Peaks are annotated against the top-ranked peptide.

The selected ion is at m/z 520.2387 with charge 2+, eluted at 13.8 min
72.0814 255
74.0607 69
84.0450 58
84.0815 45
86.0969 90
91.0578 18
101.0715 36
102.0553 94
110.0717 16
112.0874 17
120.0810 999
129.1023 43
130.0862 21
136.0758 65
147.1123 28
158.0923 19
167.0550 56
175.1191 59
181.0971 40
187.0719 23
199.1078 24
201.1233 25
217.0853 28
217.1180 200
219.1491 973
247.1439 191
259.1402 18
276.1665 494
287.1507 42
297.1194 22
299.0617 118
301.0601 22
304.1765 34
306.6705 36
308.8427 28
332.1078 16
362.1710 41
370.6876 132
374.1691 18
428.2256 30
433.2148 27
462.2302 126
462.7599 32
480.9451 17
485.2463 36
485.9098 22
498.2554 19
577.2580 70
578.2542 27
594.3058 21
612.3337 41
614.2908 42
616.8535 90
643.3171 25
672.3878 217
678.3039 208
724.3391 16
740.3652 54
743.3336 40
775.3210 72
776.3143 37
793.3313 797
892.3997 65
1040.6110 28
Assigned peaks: {"175.1191": "y1", "276.1665": "y2", "462.2302": "y4", "577.2580": "y5", "678.3039": "y6", "793.3313": "y7", "892.3997": "y8", "247.1439": "b2", "362.1710": "b3", "158.0923": "y1-NH3", "259.1402": "y2-NH3", "374.1691": "y3-NH3", "775.3210": "y7-H2O", "219.1491": "a2", "187.0719": "DA internal", "332.1078": "DTD internal", "72.0814": "Imm-V", "74.0607": "Imm-T", "112.0874": "Imm-R-NH3", "120.0810": "Imm-F"}
Peptide: FVDTDADTR
ID confidence: 0.99
Mods: none | Monoisotopic mass: 1038.4618 Da | Cleavages seen: 7 of 8 | Taxon: Homo sapiens | Neutral mass: 1038.463 Da

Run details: The sample originates from Homo sapiens. Sample conditions: run type: fraction series; strain: MHCC97H; material: cells; health: hepatocellular carcinoma; method: Q Exactive, data-dependent LC-MS/MS; fraction: fraction 17. The experiment used HCD for fragmentation.